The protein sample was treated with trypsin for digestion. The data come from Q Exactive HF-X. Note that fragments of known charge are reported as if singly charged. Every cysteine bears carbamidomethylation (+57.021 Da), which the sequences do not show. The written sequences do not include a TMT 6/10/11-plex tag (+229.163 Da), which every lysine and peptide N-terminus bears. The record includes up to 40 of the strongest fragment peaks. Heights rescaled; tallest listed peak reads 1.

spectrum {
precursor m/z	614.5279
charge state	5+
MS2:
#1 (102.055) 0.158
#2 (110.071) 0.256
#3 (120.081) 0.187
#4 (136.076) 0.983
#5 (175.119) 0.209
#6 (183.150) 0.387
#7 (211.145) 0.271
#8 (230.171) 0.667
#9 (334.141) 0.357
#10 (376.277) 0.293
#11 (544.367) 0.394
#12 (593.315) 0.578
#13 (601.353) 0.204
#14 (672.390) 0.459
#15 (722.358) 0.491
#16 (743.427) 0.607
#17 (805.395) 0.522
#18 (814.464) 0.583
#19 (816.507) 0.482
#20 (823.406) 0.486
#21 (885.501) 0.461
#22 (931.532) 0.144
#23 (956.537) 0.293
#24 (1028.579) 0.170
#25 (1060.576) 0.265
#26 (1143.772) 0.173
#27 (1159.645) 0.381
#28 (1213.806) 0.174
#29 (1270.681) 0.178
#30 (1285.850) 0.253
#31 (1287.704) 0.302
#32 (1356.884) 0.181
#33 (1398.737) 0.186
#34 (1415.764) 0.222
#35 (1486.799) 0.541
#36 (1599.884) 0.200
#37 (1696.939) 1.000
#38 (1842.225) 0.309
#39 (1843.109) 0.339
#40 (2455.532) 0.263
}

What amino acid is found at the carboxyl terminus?
Arginine, R.

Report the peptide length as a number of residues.
Number of residues: 22.

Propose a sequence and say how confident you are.
TFDETVSTYVPLAQQVEDFHKR
Probability: 0.99

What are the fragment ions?
1696.939 [y12+], 136.076 [imm Y], 230.171 [whole tag], 593.315 [b3+], 1486.799 [y10+], 805.395 [b5-H2O+], 722.358 [b4+], 823.406 [b5+], 816.507 [y4+], 183.150 [internal PL-CO], 1159.645 [y7+], 1287.704 [y8+], 211.145 [internal PL], 1060.576 [y6+], 110.071 [imm H], 1415.764 [y9+], 175.119 [y1+], 1599.884 [y11+], 120.081 [imm F], 1398.737 [y9-NH3+], 1270.681 [y8-NH3+], 102.055 [imm E], 931.532 [y5+]

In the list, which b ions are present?
b3, b4 and b5.

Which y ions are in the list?
y1, y4, y5, y6, y7, y8, y9, y10, y11 and y12.

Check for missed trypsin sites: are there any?
missed=1; after K21.

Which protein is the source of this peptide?
Targeting protein for Xklp2 (TPX2, Q9ULW0), residues 316 to 337.